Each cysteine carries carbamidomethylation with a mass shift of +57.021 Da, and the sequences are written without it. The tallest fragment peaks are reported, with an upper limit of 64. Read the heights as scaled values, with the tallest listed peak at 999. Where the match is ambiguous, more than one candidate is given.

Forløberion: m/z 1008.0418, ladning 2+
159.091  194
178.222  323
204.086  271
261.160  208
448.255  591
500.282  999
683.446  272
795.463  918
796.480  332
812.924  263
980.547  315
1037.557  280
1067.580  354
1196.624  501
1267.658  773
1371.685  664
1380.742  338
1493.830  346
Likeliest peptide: YTASVLIAESGQPVVPLDR (90%)
PTMs: none
Formula: C90H147N23O29
Calculated mass: 2014.0735 Da
Explained intensity: 57%
Bond coverage: 8 of 18
Source protein: Centrosomal protein 20 (CEP20, Q96NB1)
Protein positions: 68-86
Species: Homo sapiens
Observed mass: 2014.069 Da
Residues the ladder does not order: Y1-V5, G11-Q12, P13-V15, P16-R19
What each peak is:
y4: 500.282
y7: 795.463
y9: 980.547
y10: 1067.580
y11: 1196.624
y12: 1267.658
y13: 1380.742
y14: 1493.830

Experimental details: Derived from Homo sapiens. Sample details: material: retinal pigment epithelium, organelle-enriched fraction; clinical group: early AMD (Minnesota Grading System stage 2). Proteolysis was carried out with trypsin. Instrument: Orbitrap Fusion Lumos.